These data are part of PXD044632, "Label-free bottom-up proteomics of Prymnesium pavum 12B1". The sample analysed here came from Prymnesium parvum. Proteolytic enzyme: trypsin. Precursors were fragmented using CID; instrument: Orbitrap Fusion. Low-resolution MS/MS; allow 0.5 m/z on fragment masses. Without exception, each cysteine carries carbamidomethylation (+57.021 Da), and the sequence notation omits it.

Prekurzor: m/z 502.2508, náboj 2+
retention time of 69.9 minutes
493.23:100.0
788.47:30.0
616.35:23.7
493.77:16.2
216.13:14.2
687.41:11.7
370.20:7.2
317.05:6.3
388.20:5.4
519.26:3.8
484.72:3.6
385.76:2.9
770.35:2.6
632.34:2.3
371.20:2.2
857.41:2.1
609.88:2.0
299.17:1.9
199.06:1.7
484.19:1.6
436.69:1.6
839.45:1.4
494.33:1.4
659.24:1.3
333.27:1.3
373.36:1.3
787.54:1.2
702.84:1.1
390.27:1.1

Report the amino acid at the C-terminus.
Lysine (K).

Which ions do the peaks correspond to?
333.27 y2 +WK
519.26 y3 +W
616.35 y4 +P
687.41 y5 +A
788.47 y6 +T
216.13 b2 +TN
317.05 b3 +T
388.20 b4 +A
857.41 b7 +PWW
770.35 y6-H2O
385.76 y6-H2O 2+
199.06 b2-NH3
299.17 b3-H2O
370.20 b4-H2O
839.45 b7-H2O
493.23 precursor-H2O 2+

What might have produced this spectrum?
TNTAPWWK
P(correct): 0.99
Close rivals: none found

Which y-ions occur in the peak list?
y2, y3, y4, y5 and y6.

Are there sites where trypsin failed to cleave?
Missed sites: 0.